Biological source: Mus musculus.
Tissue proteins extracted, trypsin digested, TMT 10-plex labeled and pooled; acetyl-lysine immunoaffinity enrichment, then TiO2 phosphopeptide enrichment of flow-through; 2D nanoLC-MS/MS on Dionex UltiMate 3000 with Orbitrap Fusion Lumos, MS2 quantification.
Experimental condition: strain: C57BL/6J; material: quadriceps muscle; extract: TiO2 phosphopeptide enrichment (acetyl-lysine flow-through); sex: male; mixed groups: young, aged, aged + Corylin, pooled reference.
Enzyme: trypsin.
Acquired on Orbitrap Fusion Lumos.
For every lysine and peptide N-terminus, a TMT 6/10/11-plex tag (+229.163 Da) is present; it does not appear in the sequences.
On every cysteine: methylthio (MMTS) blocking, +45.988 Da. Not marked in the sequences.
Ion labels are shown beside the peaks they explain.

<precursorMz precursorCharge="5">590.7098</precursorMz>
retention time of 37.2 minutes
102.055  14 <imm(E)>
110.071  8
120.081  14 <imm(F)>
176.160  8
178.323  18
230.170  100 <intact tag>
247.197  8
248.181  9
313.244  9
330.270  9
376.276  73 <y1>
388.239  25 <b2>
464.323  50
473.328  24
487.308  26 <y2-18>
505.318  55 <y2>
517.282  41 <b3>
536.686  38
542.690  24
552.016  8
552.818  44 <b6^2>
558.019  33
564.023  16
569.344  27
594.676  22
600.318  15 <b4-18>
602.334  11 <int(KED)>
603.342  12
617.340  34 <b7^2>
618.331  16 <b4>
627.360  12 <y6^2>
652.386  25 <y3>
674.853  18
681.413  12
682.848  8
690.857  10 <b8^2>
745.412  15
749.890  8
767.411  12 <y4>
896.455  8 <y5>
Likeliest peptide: SAETEKEM[+15.9949]ANMKEDFEK (80%); else SAETEKEMANM[+15.9949]KEDFEK (10%)
Same sequence; the site is what is uncertain.
Neutral mass: 2948.513 Da